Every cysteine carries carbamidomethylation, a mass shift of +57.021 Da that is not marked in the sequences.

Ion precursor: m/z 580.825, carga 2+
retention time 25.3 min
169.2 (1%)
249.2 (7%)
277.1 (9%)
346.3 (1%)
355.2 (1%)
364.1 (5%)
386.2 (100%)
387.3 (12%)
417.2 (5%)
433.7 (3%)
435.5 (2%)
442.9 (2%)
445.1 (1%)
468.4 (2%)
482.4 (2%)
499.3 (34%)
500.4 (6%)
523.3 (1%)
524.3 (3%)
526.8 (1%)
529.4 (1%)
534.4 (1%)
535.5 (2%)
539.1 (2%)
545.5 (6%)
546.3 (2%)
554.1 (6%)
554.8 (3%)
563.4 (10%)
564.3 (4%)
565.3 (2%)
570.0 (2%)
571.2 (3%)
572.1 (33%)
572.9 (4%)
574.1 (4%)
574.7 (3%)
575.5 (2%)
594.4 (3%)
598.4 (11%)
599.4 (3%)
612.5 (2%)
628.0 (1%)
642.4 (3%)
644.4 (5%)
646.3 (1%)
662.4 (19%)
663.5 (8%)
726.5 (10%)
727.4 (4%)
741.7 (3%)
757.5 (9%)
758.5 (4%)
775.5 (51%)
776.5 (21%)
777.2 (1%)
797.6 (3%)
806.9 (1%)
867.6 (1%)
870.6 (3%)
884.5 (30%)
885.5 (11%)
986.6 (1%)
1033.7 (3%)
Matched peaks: {"249.2": "a2", "277.1": "b2", "386.2": "y3", "387.3": "y3 isotope", "417.2": "b4-18", "442.9": "y8^2", "482.4": "y4-17", "499.3": "y4", "500.4": "y4 isotope", "524.3": "y9^2", "563.4": "b5", "564.3": "b5 isotope", "572.1": "prec-18^2", "598.4": "y5", "599.4": "y5 isotope", "644.4": "b6-18", "662.4": "b6", "663.5": "b6 isotope", "726.5": "y6", "727.4": "y6 isotope", "757.5": "b7-18", "775.5": "b7", "776.5": "b7 isotope", "797.6": "y7", "884.5": "y8", "885.5": "y8 isotope"}
Candidate: LYSAQVIPNR (prob. 0.99)
Chemical formula: C52H85N15O15
Theoretical neutral mass: 1159.6350 Da
Bond coverage: 7 of 9
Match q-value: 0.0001
Observed mass: 1159.635 Da

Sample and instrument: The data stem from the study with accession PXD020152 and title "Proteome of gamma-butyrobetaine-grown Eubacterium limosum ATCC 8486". Biological source: Eubacterium limosum. Digested with trypsin. Instrument = Orbitrap Fusion. Fragment tolerance: 0.5 m/z.